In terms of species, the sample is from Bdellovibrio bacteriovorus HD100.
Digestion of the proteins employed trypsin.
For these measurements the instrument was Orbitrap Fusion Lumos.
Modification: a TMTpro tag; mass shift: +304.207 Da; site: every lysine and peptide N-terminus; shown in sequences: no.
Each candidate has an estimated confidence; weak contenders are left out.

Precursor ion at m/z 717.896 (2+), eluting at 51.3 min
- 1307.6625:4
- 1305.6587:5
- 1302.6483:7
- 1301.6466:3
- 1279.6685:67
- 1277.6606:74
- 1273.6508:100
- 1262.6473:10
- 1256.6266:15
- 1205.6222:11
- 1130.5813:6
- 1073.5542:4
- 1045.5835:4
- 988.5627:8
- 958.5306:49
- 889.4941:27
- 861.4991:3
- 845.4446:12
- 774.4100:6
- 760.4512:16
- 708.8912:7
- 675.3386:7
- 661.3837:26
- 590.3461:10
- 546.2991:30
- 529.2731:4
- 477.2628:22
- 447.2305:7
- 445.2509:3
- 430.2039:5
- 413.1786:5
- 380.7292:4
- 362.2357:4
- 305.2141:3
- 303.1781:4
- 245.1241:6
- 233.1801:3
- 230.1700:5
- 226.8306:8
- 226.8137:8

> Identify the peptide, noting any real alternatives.
GDLAVEVGQSR
Estimated confidence: high
Close rivals: -

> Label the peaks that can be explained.
245.12 y2-NH3
305.21 intact tag
362.24 b1
430.20 y4-NH3
447.23 y4
477.26 b2
529.27 y5-NH3
546.30 y5
590.35 b3
661.38 b4
675.34 y6
708.89 precursor-H2O++
760.45 b5
774.41 y7
845.44 y8
861.50 a6
889.49 b6
958.53 y9
988.56 b7
1045.58 b8
1073.55 y10

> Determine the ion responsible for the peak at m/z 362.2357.
Identity of m/z 362.2357: b1 - the first residue (G), charge 1+.

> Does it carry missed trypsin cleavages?
None were missed.

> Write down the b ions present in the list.
b1, b2, b3, b4, b5, b6, b7 and b8.

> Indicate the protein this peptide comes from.
Pyruvate kinase (pykA, Q6MLB5), residues 245 to 255.